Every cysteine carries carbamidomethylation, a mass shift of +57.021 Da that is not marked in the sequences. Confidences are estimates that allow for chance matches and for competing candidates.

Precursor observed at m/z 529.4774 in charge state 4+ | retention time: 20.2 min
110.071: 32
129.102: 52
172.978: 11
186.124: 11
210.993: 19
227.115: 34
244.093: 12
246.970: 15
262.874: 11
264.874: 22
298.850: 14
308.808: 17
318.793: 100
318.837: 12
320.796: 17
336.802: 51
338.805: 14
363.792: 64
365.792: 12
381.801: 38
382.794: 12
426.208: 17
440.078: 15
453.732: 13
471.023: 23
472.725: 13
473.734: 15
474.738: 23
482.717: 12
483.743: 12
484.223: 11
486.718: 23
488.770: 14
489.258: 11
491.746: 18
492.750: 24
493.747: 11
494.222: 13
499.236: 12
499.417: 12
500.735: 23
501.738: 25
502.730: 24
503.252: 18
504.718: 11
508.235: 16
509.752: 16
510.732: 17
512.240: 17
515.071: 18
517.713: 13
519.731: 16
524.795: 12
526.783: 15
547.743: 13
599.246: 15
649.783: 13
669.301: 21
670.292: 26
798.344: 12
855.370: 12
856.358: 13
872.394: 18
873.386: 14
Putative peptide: ESARQDEGKEEGEADQEHA (90%)
Formula: C82H127N27O39; Theoretical neutral mass: 2113.8784 Da; Mass error: +1.0 ppm; Intensity explained: 15%; Backbone bonds with an ion: 6 of 18; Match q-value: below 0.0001; Species: Oryctolagus cuniculus; Order not fixed by the main ion series: E1-G8, K9-E11, G12-E13, Q16-E17, H18-A19
Matched peaks: 110.071 imm. H; 227.115 y2; 484.223 y4; 599.246 y5; 669.301 b6-H2O; 670.292 y6; 798.344 b7-H2O; 855.370 b8-H2O; 856.358 y8; 873.386 b8

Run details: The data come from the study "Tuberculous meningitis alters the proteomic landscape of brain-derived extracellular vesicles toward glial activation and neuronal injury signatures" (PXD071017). Species of origin: Oryctolagus cuniculus. The sample: material: brain-derived extracellular vesicles. The protein sample was treated with trypsin for digestion. Spectra were acquired on Orbitrap Exploris 240.